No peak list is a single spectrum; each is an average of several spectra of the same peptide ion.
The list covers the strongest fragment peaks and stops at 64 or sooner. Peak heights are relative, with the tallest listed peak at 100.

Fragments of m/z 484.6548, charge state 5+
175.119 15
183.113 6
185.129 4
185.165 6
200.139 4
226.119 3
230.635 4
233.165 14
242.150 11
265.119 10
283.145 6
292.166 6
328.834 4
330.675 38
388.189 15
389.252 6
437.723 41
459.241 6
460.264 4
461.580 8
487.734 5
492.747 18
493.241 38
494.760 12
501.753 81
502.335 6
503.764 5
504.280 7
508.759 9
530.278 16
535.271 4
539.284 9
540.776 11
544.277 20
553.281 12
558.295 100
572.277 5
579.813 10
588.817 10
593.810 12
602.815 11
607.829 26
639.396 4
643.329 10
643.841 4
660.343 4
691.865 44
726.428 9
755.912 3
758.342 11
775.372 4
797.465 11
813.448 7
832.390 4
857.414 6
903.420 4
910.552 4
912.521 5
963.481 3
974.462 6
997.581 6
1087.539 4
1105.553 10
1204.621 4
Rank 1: MK(+226.08)LFYKPGAC(+57.02)SLASHITLR
Estimated confidence: 0.95
Competing matches: none found
Mods: biotinylation on K2 and carbamidomethylation on C10; Elemental formula: C109H175N29O27S3; Monoisotopic mass: 2418.2374 Da; Cleavages seen: 10 of 18; Protein's organism: Escherichia coli
Peak labels:
175.119 15 y1
183.113 6 ?
185.129 4 ?
185.165 6 ?
200.139 4 ?
226.119 3 ?
230.635 4 ?
233.165 14 ?
242.150 11 ?
265.119 10 ?
283.145 6 ?
292.166 6 ?
328.834 4 ?
330.675 38 ?
388.189 15 ?
389.252 6 y3
437.723 41 ?
459.241 6 ?
460.264 4 ?
461.580 8 y13³⁺
487.734 5 ?
492.747 18 ?
493.241 38 ?
494.760 12 ?
501.753 81 ?
502.335 6 y4
503.764 5 ?
504.280 7 y14³⁺
508.759 9 ?
530.278 16 ?
535.271 4 ?
539.284 9 ?
540.776 11 ?
544.277 20 ?
553.281 12 ?
558.295 100 ?
572.277 5 ?
579.813 10 ?
588.817 10 ?
593.810 12 ?
602.815 11 ?
607.829 26 ?
639.396 4 y5
643.329 10 ?
643.841 4 ?
660.343 4 ?
691.865 44 y13²⁺
726.428 9 y6
755.912 3 y14²⁺
758.342 11 ?
775.372 4 ?
797.465 11 y7
813.448 7 ?
832.390 4 ?
857.414 6 ?
903.420 4 ?
910.552 4 y8
912.521 5 ?
963.481 3 ?
974.462 6 ?
997.581 6 y9
1087.539 4 ?
1105.553 10 ?
1204.621 4 ?

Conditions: Sample: Escherichia coli. Fragmentation by HCD.